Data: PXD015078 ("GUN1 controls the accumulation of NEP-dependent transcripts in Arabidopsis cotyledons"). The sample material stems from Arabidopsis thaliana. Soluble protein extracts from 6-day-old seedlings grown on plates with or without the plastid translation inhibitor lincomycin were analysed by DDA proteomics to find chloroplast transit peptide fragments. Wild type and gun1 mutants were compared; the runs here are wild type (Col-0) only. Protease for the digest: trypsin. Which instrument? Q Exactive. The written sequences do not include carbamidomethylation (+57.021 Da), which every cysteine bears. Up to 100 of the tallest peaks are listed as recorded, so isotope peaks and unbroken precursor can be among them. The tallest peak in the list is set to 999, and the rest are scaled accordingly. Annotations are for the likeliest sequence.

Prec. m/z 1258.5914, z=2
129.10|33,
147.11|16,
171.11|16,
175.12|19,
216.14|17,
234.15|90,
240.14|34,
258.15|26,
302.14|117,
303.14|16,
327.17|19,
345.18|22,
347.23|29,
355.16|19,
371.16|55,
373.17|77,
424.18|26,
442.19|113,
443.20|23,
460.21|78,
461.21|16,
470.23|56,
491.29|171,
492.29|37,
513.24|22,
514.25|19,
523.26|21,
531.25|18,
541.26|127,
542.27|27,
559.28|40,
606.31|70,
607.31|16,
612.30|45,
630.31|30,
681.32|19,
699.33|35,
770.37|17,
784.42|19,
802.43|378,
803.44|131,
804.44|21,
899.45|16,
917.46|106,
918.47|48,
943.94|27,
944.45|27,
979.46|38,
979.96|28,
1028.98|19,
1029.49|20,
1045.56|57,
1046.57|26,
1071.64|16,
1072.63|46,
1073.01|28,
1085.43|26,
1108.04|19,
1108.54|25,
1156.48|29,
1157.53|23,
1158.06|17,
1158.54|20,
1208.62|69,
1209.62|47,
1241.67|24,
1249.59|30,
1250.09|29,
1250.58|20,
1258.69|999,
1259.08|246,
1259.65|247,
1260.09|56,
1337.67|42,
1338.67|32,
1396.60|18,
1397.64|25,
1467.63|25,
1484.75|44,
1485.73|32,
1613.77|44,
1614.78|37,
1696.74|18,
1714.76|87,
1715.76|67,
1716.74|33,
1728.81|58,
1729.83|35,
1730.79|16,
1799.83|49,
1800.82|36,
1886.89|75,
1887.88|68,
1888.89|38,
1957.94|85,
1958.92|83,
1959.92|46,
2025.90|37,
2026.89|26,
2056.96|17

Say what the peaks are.
147.11 (y1 +K) | 234.15 (y2 +S) | 347.23 (y3 +I) | 491.29 (y5 +GS) | 606.31 (y6 +D) | 802.43 (y8 +PV) | 917.46 (y9 +D) | 1045.56 (y10 +K) | 1208.62 (y11 +Y) | 1337.67 (y12 +E) | 1484.75 (y13 +F) | 1613.77 (y14 +E) | 1728.81 (y15 +D) | 1799.83 (y16 +A) | 1886.89 (y17 +S) | 943.94 (y17 2+) | 1957.94 (y18 +A) | 979.46 (y18 2+) | 2056.96 (y19 +V) | 1028.98 (y19 2+) | 1108.04 (y21 2+ +AS) | 302.14 (b3 +SDV) | 373.17 (b4 +A) | 460.21 (b5 +S) | 559.28 (b6 +V) | 630.31 (b7 +A) | 1714.76 (b16) | 2025.90 (b19 +PVD) | 129.10 (y1-H2O) | 216.14 (y2-H2O) | 784.42 (y8-H2O) | 899.45 (y9-H2O) | 355.16 (b4-H2O) | 442.19 (b5-H2O) | 541.26 (b6-H2O) | 612.30 (b7-H2O) | 699.33 (b8-H2O) | 770.37 (b9-H2O) | 1696.74 (b16-H2O) | 345.18 (a4) | 1249.59 (precursor-H2O 2+) | 171.11 (int VA) | 240.14 (int VAS-H2O) | 258.15 (int VAS) | 303.14 (b3 isotope) | 443.20 (b5-H2O isotope) | 461.21 (b5 isotope) | 492.29 (y5 isotope) | 542.27 (b6-H2O isotope) | 607.31 (y6 isotope) | 803.44 (y8 isotope) | 804.44 (y8 2nd isotope) | 918.47 (y9 isotope) | 979.96 (y18 2+ isotope) | 1029.49 (y19 2+ isotope) | 1046.57 (y10 isotope) | 1108.54 (y21 2+ isotope) | 1209.62 (y11 isotope) | 1250.09 (precursor-H2O 2+ isotope) | 1250.58 (precursor-H2O 2+ 2nd isotope) | 1338.67 (y12 isotope) | 1614.78 (y14 isotope) | 1715.76 (b16 isotope) | 1800.82 (y16 isotope) | 1887.88 (y17 isotope) | 1888.89 (y17 2nd isotope) | 2026.89 (b19 isotope)

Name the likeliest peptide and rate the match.
SDVASVASADEFEYKDPVDGSISK
Probability: 0.99

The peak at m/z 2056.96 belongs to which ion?
The peak at m/z 2056.96 comes from y19, that is, the last 19 residues (VASADEFEYKDPVDGSISK), charge 1+.